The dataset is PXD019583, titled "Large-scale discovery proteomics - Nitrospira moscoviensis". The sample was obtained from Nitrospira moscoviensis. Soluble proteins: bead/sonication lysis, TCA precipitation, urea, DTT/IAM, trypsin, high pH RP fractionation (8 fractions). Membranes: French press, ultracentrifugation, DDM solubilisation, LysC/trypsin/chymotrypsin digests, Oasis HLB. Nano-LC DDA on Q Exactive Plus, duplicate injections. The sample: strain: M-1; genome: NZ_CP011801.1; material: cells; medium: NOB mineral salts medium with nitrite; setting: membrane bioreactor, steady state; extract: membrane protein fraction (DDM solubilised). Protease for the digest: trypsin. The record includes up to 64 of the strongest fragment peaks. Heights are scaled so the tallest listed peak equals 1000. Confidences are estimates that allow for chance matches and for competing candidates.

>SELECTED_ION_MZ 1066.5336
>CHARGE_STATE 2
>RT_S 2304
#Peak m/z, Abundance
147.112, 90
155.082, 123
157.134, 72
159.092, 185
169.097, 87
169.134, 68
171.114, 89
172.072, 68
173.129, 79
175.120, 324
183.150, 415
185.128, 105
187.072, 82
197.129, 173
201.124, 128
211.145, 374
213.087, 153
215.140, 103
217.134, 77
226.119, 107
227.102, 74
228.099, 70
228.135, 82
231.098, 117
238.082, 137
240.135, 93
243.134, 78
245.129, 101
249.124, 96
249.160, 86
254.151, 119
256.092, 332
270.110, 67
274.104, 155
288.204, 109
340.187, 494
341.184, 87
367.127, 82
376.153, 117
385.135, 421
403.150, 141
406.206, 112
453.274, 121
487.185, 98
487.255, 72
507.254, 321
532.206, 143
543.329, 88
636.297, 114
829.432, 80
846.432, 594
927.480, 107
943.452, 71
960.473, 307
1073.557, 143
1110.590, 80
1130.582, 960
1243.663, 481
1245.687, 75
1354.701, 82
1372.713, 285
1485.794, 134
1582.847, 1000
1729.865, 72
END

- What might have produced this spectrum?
  * DGTEFPLEIGLNPLETSSGR: confident

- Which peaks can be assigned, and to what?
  [(171.114, "IG internal"), (175.120, "y1"), (183.150, "PL-28 internal"), (211.145, "PL internal"), (213.087, "TE-18 internal"), (215.140, "LE-28 internal"), (217.134, "FP-28 internal"), (228.135, "LN internal"), (231.098, "TE internal"), (243.134, "LE internal"), (245.129, "FP internal"), (256.092, "b3-18"), (274.104, "b3"), (340.187, "PLE internal"), (385.135, "b4-18"), (403.150, "b4"), (406.206, "y4"), (453.274, "PLEI internal"), (487.255, "EFPL internal"), (507.254, "y5"), (532.206, "b5-18"), (636.297, "y6"), (846.432, "y8"), (943.452, "y9-17"), (960.473, "y9"), (1073.557, "y10"), (1130.582, "y11"), (1243.663, "y12"), (1354.701, "y13-18"), (1372.713, "y13"), (1485.794, "y14"), (1582.847, "y15")]